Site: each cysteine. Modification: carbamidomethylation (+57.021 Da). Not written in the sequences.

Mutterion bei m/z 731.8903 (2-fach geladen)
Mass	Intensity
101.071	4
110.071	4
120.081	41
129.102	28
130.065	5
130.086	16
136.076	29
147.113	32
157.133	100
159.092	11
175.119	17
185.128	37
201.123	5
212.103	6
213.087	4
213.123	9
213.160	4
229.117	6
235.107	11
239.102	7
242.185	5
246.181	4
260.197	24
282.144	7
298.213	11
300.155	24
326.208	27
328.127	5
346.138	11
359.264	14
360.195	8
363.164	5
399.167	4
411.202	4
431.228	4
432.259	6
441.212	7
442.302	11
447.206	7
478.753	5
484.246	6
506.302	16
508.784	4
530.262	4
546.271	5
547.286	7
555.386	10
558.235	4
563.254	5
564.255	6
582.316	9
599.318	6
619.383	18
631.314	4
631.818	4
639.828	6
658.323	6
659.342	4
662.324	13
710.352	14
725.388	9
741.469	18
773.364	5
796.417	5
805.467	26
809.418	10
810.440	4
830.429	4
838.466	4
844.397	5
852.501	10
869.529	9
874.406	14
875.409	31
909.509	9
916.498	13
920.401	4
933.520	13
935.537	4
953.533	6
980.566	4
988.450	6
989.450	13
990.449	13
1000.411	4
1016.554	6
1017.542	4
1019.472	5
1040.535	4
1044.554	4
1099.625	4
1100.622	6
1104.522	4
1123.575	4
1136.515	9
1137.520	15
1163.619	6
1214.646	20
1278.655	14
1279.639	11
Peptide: ALDFT(-18.01)QWLM(+15.99)VLK
Reliability: 0.85
PTMs: dehydration on T5 and oxidation on M9 | Molecular formula: C70H107N15O17S | Theoretical neutral mass: 1461.7690 Da | Explained intensity: 57% | Precursor neutral mass: 1461.766 Da | Order not shown by the fragments: A1-L2
Interpreted peaks: imm(Q) (101.071) | imm(F) (120.081) | y1-18 (129.102) | y1-17 (130.086) | y1 (147.113) | a2 (157.133) | imm(W) (159.092) | b2 (185.128) | int. LD-28 (201.123) | int. T(-18.01)Q (212.103) | int. VL (213.160) | int. LD (229.117) | y2-18 (242.185) | y2 (260.197) | b3-18 (282.144) | b3 (300.155) | int. DFT(-18.01)-18 (328.127) | int. DFT(-18.01) (346.138) | y3 (359.264) | int. LM(+15.99)V (360.195) | y4-64 (442.302) | int. WLM(+15.99) (447.206) | y4 (506.302) | y8^2 (508.784) | b5 (530.262) | int. WLM(+15.99)V (546.271) | y5-64 (555.386) | y9^2 (582.316) | y5 (619.383) | y10-17^2 (631.314) | y10-17^2 isotope (631.818) | y10^2 (639.828) | b6 (658.323) | y6-64 (741.469) | y6 (805.467) | b7 (844.397) | y7-17 (916.498) | y7 (933.520) | y8 (1016.554) | y9-64 (1099.625) | y9-64 isotope (1100.622) | b9 (1104.522) | y9 (1163.619) | y10 (1278.655)

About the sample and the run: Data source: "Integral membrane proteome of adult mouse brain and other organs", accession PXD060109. This one is from Mus musculus. Proteolysis was carried out with trypsin.